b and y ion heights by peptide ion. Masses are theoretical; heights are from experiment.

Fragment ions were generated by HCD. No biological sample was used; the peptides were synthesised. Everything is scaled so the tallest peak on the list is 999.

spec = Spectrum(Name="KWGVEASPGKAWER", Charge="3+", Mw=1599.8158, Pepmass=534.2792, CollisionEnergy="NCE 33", peak_list=[(1130.559, 82, "y10"), (1001.516, 143, "y9"), (930.479, 204, "y8"), (912.457, 41, "b9"), (843.447, 612, "y7"), (758.383, 163, "b7"), (746.394, 326, "y6"), (736.868, 326, "y13++"), (689.373, 122, "y5"), (671.351, 143, "b6"), (643.828, 530, "y12++"), (615.317, 102, "y11++"), (600.314, 102, "b5"), (565.783, 204, "y10++"), (561.278, 653, "y4"), (556.298, 20, "b11++"), (501.262, 143, "y9++"), (490.241, 306, "y3"), (471.271, 61, "b4"), (465.743, 224, "y8++"), (456.732, 20, "b9++"), (422.227, 999, "y7++"), (373.701, 61, "y6++"), (345.190, 122, "y5++"), (315.182, 102, "b2"), (304.162, 102, "y2"), (175.119, 408, "y1")])

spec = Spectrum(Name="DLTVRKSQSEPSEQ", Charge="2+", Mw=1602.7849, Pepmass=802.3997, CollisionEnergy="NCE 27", peak_list=[(1175.565, 20, "y10"), (1144.596, 490, "b10"), (1019.464, 20, "y9"), (1015.553, 40, "b9"), (928.521, 80, "b8"), (891.369, 20, "y8"), (804.337, 20, "y7"), (800.462, 50, "b7"), (744.886, 170, "y13++"), (729.365, 549, "b13++"), (713.430, 70, "b6"), (688.344, 60, "y12++"), (676.278, 30, "y6"), (664.844, 120, "b12++"), (637.820, 20, "y11++"), (621.328, 120, "b11++"), (589.246, 30, "y5"), (585.336, 60, "b5"), (572.801, 50, "b10++"), (460.204, 999, "y4"), (363.151, 40, "y3"), (330.166, 40, "b3"), (276.119, 50, "y2"), (229.118, 40, "b2"), (147.076, 100, "y1")])

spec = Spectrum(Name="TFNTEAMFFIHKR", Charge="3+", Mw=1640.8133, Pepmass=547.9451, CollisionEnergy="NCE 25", peak_list=[(1178.614, 10, "y9"), (1049.571, 20, "y8"), (978.534, 20, "y7"), (847.494, 40, "y6"), (770.890, 70, "y12++"), (700.425, 40, "y5"), (697.356, 999, "y11++"), (640.334, 220, "y10++"), (589.811, 100, "y9++"), (553.357, 30, "y4"), (525.289, 60, "y8++"), (489.771, 20, "y7++"), (440.273, 30, "y3"), (424.250, 10, "y6++"), (363.166, 20, "b3"), (350.716, 10, "y5++"), (303.214, 20, "y2"), (249.123, 170, "b2"), (175.119, 40, "y1")])

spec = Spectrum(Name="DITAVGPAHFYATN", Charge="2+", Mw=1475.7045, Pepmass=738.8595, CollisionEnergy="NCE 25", peak_list=[(1344.658, 50, "b13"), (1248.601, 100, "y12"), (1243.611, 210, "b12"), (1172.573, 150, "b11"), (1147.553, 130, "y11"), (1076.516, 310, "y10"), (1009.510, 60, "b10"), (977.448, 999, "y9"), (920.426, 340, "y8"), (862.442, 30, "b9"), (752.336, 60, "y6"), (672.833, 40, "b13++"), (624.804, 90, "y12++"), (622.309, 20, "b12++"), (615.277, 20, "y5"), (586.790, 10, "b11++"), (574.280, 20, "y11++"), (557.293, 120, "b6"), (538.762, 60, "y10++"), (500.271, 280, "b5"), (489.227, 10, "y9++"), (468.209, 20, "y4"), (401.203, 559, "b4"), (330.166, 290, "b3"), (305.146, 110, "y3"), (234.108, 380, "y2"), (229.118, 230, "b2"), (133.061, 260, "y1")])

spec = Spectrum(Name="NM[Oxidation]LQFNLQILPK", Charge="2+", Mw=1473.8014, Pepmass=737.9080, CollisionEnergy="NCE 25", peak_list=[(1231.650, 130, "b10"), (1213.730, 569, "y10"), (1118.566, 110, "b9"), (1100.646, 539, "y9"), (1005.482, 50, "b8"), (972.588, 589, "y8"), (877.424, 80, "b7"), (825.519, 250, "y7"), (764.340, 40, "b6"), (711.476, 90, "y6"), (680.886, 50, "y11++"), (650.297, 90, "b5"), (607.369, 20, "y10++"), (598.392, 120, "y5"), (550.827, 10, "y9++"), (503.228, 220, "b4"), (470.334, 110, "y4"), (375.170, 330, "b3"), (357.250, 420, "y3"), (262.086, 999, "b2"), (244.166, 979, "y2"), (147.113, 40, "y1")])

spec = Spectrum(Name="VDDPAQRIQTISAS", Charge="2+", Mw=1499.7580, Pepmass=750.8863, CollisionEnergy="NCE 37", peak_list=[(1401.697, 54, "y13"), (1324.686, 54, "b12"), (1286.670, 109, "y12"), (1237.654, 182, "b11"), (1171.643, 636, "y11"), (1124.569, 636, "b10"), (1074.590, 236, "y10"), (1023.522, 618, "b9"), (1003.553, 182, "y9"), (895.463, 345, "b8"), (875.495, 218, "y8"), (782.379, 618, "b7"), (626.278, 109, "b6"), (562.788, 182, "b10++"), (512.265, 200, "b9++"), (498.219, 73, "b5"), (478.251, 36, "y5"), (448.235, 54, "b8++"), (427.182, 91, "b4"), (391.693, 91, "b7++"), (377.203, 18, "y4"), (330.130, 999, "b3"), (264.119, 291, "y3"), (215.103, 999, "b2"), (177.087, 545, "y2"), (106.050, 272, "y1")])

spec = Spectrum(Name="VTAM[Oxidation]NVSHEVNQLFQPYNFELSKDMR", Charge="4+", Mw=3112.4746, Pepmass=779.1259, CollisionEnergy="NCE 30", peak_list=[(1527.726, 30, "y12"), (1399.667, 340, "y11"), (1326.611, 60, "b12"), (1198.552, 80, "b11"), (1139.551, 110, "y9"), (1084.509, 150, "b10"), (1025.508, 110, "y8"), (1015.494, 100, "y16++"), (1005.476, 70, "y25+++"), (985.441, 110, "b9"), (958.472, 60, "y15++"), (894.443, 190, "y14++"), (878.440, 160, "y7"), (837.901, 280, "y13++"), (764.367, 140, "y12++"), (749.397, 140, "y6"), (720.351, 100, "b13++"), (710.354, 50, "y17+++"), (700.337, 999, "y11++"), (663.809, 320, "b12++"), (651.811, 20, "y10++"), (636.313, 130, "y5"), (632.307, 60, "b6"), (599.780, 180, "b11++"), (570.279, 80, "y9++"), (549.281, 20, "y4"), (542.758, 60, "b10++"), (513.258, 30, "y8++"), (493.224, 100, "b9++"), (467.227, 30, "y11+++"), (428.703, 20, "b8++"), (421.186, 30, "y3"), (419.196, 20, "b4"), (306.159, 539, "y2"), (201.123, 250, "b2"), (175.119, 70, "y1")])